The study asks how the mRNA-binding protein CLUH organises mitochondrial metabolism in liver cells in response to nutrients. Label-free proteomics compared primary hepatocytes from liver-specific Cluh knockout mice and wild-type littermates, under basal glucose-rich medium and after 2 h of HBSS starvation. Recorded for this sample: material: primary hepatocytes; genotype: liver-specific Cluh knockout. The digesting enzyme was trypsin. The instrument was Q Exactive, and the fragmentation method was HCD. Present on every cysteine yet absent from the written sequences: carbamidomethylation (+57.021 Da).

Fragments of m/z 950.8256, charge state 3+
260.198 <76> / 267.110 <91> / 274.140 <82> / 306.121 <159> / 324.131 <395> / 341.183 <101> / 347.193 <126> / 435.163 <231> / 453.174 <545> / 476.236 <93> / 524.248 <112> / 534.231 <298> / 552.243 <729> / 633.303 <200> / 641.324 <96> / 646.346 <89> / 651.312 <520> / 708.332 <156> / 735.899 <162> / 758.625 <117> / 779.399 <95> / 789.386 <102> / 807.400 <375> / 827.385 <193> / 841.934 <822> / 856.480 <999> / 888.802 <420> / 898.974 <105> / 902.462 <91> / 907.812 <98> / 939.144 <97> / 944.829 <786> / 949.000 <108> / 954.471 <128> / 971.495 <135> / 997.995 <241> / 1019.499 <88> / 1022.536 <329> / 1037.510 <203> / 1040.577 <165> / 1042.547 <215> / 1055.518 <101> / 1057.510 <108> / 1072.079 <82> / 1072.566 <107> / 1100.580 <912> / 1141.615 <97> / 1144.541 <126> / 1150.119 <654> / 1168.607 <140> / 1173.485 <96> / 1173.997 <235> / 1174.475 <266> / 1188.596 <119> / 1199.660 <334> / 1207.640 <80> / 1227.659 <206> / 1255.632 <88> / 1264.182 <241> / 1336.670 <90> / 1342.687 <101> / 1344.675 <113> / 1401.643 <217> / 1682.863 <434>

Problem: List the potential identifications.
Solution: EGHEVVGVFTIPDKDGKADPLGLEAEK
Posterior probability: 99%

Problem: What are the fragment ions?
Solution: 267.110 -> int(HE); 306.121 -> b3-H2O; 324.131 -> b3; 341.183 -> int(PDK); 347.193 -> y3; 435.163 -> b4-H2O; 453.174 -> b4; 476.236 -> y4; 524.248 -> a5; 534.231 -> b5-H2O; 552.243 -> b5; 633.303 -> b6-H2O; 641.324 -> int(PDKDGK); 646.346 -> y6; 651.312 -> b6; 708.332 -> b7; 735.899 -> y14^2+; 789.386 -> b8-H2O; 807.400 -> b8; 841.934 -> y16^2+; 856.480 -> y8; 888.802 -> y25^3+; 907.812 -> y26^3+; 944.829 -> precursor-H2O^3+; 949.000 -> y18^2+; 954.471 -> b9; 997.995 -> b19^2+; 1022.536 -> y19^2+; 1037.510 -> b10-H2O; 1042.547 -> y10; 1055.518 -> b10; 1072.079 -> y20^2+; 1100.580 -> y21^2+; 1150.119 -> y22^2+; 1168.607 -> b11; 1199.660 -> y23^2+; 1227.659 -> y12; 1264.182 -> y24^2+; 1342.687 -> y13; 1682.863 -> y16